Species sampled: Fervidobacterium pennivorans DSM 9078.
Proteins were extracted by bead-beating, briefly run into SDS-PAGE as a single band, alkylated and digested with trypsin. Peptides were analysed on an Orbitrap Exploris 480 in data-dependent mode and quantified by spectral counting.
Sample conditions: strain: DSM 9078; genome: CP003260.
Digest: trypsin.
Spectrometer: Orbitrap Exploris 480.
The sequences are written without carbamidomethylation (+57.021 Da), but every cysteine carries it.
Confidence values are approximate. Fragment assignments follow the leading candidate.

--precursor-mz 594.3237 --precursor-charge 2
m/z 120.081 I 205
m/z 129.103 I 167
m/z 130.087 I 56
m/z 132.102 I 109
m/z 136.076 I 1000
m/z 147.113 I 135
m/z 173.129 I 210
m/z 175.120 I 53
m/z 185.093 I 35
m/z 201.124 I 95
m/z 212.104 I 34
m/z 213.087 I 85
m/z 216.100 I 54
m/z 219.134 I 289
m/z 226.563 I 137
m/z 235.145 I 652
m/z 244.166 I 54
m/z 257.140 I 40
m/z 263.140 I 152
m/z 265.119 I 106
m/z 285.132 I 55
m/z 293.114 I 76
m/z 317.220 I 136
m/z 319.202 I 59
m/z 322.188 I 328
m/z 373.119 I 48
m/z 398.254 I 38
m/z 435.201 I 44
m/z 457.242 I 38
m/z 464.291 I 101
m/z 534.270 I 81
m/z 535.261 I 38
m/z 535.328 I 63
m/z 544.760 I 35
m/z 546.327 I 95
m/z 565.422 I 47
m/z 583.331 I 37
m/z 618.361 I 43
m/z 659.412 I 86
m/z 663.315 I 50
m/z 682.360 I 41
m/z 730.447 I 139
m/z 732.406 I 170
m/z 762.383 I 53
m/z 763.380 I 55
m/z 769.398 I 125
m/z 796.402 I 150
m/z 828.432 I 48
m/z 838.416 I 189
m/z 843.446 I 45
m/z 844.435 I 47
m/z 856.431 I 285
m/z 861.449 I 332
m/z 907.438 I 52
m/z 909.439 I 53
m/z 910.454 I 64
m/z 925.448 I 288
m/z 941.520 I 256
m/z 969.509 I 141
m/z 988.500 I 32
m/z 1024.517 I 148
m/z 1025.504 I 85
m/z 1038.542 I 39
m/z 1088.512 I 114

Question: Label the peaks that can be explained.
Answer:
y1+ 132.102
y2-H2O+ 201.124
y2+ 219.134
b3+ 398.254
b5+ 583.331
b7+ 769.398
a8+ 828.432
b8-H2O+ 838.416
b8+ 856.431
a9+ 941.520
b9+ 969.509
b10-H2O+ 1038.542

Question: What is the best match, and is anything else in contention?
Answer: RLQANGESISI (99%)
Looks chimeric with: GATNLAIGAVTAK [z=2] - y1+ 147.113, b5+ 457.242, y6+ 546.327, y7+ 659.412, y8+ 730.447